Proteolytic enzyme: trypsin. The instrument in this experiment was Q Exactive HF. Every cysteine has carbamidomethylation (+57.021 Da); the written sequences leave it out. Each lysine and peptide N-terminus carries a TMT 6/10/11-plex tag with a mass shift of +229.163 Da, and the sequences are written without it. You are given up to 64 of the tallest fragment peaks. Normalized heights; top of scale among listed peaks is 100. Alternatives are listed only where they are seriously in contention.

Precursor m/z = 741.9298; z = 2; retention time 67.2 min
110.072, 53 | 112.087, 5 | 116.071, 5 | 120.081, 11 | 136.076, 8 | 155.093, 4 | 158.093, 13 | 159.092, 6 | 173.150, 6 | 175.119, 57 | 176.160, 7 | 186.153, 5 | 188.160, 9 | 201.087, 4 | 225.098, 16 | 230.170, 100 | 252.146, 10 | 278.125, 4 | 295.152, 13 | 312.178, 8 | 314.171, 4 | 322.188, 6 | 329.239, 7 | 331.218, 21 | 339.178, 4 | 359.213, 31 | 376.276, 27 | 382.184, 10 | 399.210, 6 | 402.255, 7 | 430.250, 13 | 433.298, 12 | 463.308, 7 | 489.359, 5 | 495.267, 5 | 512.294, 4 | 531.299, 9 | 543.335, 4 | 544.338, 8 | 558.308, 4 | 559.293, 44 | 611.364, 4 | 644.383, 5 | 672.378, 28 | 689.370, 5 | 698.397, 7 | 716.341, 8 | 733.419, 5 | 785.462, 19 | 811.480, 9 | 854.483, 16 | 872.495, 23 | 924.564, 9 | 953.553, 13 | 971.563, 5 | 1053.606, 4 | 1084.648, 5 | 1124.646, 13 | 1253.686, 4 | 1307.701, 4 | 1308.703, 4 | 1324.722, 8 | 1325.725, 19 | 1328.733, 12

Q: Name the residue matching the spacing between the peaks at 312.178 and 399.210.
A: The separation is 87.032, consistent with serine (S) at residue mass 87.032.

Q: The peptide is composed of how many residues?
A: Residue count: 11.

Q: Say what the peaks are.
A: cleaved tag (230.170), y1 (175.119), immonium H (110.072), b3 (559.293), b1 (359.213), b4 (672.378), b6 (872.495), a1 (331.218), b5 (785.462), int SH (225.098), b6-H2O (854.483), y2-NH3 (295.152), b7-H2O (953.553), y10 (1124.646), y1-NH3 (158.093), b2 (430.250), y3-NH3 (382.184), y8 (924.564), y7 (811.480), a3 (531.299), y2 (312.178), a2 (402.255), y6 (698.397), y3 (399.210), y4-NH3 (495.267), b7 (971.563), p-NH3 2+ (733.419), a4 (644.383), immonium R-NH3 (112.087), b8 (1084.648), y9 (1053.606), int AE (201.087), int AEI (314.171), y4 (512.294), y5 (611.364)

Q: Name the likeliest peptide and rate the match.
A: EAEILSVLSHR
Confidence in the match: 0.99

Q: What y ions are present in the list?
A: y1, y2, y3, y4, y5, y6, y7, y8, y9 and y10.